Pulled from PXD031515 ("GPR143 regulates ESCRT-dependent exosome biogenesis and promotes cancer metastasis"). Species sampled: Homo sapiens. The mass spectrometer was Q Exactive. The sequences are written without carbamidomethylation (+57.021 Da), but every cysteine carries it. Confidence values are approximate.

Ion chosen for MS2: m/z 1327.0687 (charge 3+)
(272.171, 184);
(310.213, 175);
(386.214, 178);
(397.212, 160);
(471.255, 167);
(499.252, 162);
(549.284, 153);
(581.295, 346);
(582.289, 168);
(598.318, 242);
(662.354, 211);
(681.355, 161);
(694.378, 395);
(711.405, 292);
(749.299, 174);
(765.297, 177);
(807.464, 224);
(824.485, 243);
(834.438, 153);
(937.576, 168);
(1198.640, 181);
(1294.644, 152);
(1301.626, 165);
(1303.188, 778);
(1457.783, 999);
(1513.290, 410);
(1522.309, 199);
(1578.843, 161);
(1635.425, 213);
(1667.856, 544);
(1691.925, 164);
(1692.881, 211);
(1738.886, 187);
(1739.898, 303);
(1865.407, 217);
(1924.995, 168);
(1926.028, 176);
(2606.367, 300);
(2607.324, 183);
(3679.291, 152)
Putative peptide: none found